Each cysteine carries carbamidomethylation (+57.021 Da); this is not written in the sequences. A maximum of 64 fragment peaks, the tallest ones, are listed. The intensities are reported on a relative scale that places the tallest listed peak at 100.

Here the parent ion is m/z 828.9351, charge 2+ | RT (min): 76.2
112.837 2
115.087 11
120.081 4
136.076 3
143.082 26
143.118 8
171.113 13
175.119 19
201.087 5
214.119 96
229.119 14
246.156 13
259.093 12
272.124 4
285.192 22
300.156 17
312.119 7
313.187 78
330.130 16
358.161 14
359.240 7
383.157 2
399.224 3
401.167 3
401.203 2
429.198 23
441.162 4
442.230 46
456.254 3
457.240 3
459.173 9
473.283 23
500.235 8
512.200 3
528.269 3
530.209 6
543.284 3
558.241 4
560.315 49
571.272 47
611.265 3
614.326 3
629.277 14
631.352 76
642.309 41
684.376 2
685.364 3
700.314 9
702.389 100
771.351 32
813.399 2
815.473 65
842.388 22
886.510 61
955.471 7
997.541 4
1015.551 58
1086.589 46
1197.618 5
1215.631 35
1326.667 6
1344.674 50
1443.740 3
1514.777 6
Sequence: [+43.0058]-VAVEEAEALAASNLAR
Reliability: 90%
Next best: -
Modified residues: carbamylation on the N-terminus
Chemical formula: C69H117N21O26
Calculated monoisotopic mass: 1655.8479 Da
Mass error: +4.7 ppm
Intensity explained: 94%
Bonds covered: 15 of 15
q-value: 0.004
From protein: Myosin heavy chain, striated muscle-like isoform X1 (LOC116299520, A0A6P8IE54)
Location: 1870-1885
Stretches of unproven order: none
Ions assigned:
mz,ion
702.39,y7
214.12,b2
313.19,b3
631.35,y6
815.47,y8
886.51,y9
1015.55,y10
1344.67,y13
560.32,y5
571.27,b5
442.23,b4
1086.59,y11
642.31,b6
1215.63,y12
771.35,b7
143.08,b1
473.28,y4
429.20,int(AVEE)
842.39,b8
285.19,a3
175.12,y1
300.16,int(AVE)
330.13,int(EEA)
358.16,int(VEE)
229.12,int(VE)
246.16,y2
171.11,int(AV)
259.09,int(EE)
115.09,a1
459.17,int(EEAE)
143.12,int(AV-CO)
359.24,y3
312.12,int(EEA-H2O)
955.47,b9
1514.78,y15
1326.67,y13-H2O
201.09,int(EA)
1197.62,y12-H2O
272.12,int(AEA)
997.54,y10-H2O
401.17,int(EAEA)
685.36,y7-NH3
1443.74,y14
456.25,y4-NH3
614.33,y6-NH3
543.28,y5-NH3
684.38,y7-H2O

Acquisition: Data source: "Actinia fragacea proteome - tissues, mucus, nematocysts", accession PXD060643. Derived from Actinia fragacea. Sample details: extract: SDT buffer protein extract, trypsin digest. The protein sample was treated with trypsin for digestion. For these measurements the instrument was Q Exactive HF and fragmentation was done by HCD.